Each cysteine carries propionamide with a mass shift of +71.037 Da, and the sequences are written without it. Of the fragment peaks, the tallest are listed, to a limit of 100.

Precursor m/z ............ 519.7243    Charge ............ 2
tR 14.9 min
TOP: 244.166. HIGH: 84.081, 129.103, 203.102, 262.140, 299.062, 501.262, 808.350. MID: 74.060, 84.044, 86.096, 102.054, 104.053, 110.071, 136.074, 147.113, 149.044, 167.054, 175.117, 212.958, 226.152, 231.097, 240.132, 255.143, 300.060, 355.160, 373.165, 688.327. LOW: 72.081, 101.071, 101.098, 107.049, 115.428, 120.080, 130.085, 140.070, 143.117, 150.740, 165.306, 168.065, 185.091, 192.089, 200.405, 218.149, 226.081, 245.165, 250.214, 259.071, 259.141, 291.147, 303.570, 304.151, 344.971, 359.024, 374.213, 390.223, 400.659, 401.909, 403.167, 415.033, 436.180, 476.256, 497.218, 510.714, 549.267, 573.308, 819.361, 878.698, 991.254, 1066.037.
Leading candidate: TEGSDLCDK
Probability: 99%
Modified residues: only the fixed ones | Precursor mass error: +0.5 ppm | Share of listed intensity explained: 35% | Organism: Bos taurus
Fragment annotation:
mz,ion
74.060,a1
84.044,immonium E-H2O
84.081,immonium K-NH3
86.096,immonium L/I
102.054,immonium E
129.103,y1-H2O
130.085,y1-NH3
147.113,y1
203.102,a2
231.097,b2
262.140,y2
403.167,internal-DLC
510.714,precursor-H2O++
549.267,y4
808.350,y7

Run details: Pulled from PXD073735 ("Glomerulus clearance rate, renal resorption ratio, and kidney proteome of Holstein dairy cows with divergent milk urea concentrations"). The sample derives from Bos taurus. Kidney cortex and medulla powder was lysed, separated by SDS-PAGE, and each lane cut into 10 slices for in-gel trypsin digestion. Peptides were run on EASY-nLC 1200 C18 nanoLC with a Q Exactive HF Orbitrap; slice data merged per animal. Sample details: strain: German Holstein; material: kidney cortex and medulla; medium: total mixed ration, 15% crude protein. The proteins had been digested by trypsin. The mass spectrometer was Q Exactive HF.